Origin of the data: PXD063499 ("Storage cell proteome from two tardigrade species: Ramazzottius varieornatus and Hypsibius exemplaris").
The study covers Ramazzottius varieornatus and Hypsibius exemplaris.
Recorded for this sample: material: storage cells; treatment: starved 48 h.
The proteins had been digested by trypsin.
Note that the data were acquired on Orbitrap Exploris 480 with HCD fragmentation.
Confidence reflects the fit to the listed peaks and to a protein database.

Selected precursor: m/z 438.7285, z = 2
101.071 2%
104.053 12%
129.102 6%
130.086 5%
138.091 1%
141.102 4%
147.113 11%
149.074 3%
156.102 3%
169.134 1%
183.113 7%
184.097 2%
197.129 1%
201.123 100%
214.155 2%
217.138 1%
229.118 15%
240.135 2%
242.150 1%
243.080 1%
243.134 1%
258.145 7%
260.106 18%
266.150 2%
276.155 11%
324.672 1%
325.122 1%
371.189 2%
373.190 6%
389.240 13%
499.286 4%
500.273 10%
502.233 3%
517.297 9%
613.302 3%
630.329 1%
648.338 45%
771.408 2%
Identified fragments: 147.113 y1 +K, 276.155 y2 +E, 389.240 y3 +I, 517.297 y4 +Q, 648.338 y5 +M, 324.672 y5 2+, 229.118 b2 +DL, 129.102 y1-H2O, 130.086 y1-NH3, 258.145 y2-H2O, 499.286 y4-H2O, 500.273 y4-NH3, 630.329 y5-H2O, 201.123 a2, 214.155 int(QI-CO), 242.150 int(QI), 243.134 int(IE), 260.106 int(MQ), 371.189 int(QIE), 373.190 int(LMQ), 502.233 int(MQIE), 101.071 imm(Q), 104.053 imm(M)
Peptide matches: {"DLMQIEK": 0.99}
Mods: none
Formula: C37H65N9O13S
Calculated monoisotopic mass: 875.4423 Da
Matched intensity: 89%
Backbone bonds with an ion: 5 of 6
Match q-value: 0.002
Source protein: Vitellogenin (RvY_01073-1, A0A1D1UL42)
Residues: 94-100
Precursor neutral mass: 875.442 Da
Order not shown by the fragments: D1-L2